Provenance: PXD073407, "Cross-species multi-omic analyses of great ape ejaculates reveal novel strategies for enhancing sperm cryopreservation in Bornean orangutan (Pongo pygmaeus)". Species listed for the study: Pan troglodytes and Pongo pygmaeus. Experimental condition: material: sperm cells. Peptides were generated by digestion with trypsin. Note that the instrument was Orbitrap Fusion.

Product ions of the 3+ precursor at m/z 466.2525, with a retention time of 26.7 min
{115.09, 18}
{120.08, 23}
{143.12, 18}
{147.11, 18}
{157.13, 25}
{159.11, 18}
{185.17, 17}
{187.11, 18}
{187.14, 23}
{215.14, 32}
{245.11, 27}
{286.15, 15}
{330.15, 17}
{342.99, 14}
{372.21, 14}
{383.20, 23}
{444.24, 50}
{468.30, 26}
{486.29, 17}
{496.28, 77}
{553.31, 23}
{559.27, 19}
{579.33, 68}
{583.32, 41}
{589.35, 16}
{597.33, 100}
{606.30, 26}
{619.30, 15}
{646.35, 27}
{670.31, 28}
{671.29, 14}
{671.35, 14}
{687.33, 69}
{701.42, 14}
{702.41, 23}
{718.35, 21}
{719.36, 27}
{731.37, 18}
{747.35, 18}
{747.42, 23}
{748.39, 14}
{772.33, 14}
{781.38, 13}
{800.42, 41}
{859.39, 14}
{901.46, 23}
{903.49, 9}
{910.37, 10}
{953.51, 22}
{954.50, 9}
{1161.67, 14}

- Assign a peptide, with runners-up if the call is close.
  REPITLQDPEAK
Probability: 0.99

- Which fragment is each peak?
  147.11: y1, 444.24: y4, 559.27: y5, 687.33: y6, 800.42: y7, 901.46: y8, 286.15: b2, 383.20: b3, 496.28: b4, 597.33: b5, 953.51: b8, 670.31: y6-NH3, 579.33: b5-H2O, 187.14: int IT-CO, 215.14: int IT